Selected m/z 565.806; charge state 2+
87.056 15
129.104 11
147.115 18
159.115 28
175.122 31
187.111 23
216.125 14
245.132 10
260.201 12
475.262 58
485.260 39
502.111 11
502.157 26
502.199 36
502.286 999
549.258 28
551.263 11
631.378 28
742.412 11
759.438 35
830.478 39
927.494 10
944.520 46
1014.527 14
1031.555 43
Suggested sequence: VSNAQEELLK [firm, 99%]
Mods: none
Formula: C48H83N13O18
Calculated monoisotopic mass: 1129.5979 Da
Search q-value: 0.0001
Observed mass: 1129.597 Da
Peptide ends: one end was not made by the enzyme
Order taken from the database: E6-L8
Peak labels:
m/z 87.056: Imm-N
m/z 129.104: y1-H2O
m/z 147.115: y1
m/z 159.115: a2
m/z 187.111: b2
m/z 260.201: y2
m/z 631.378: y5
m/z 742.412: y6-NH3
m/z 759.438: y6
m/z 830.478: y7
m/z 927.494: y8-NH3
m/z 944.520: y8
m/z 1014.527: y9-NH3
m/z 1031.555: y9

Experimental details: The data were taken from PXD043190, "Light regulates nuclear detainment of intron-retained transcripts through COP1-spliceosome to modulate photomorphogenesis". Sample origin: Arabidopsis thaliana. Conditions of this sample: genotype: DCS1 overexpression (YFP tag); treatment: immunoprecipitation bait DCS1 (YFP tag). The protease here was trypsin. Setup: Orbitrap Fusion, HCD.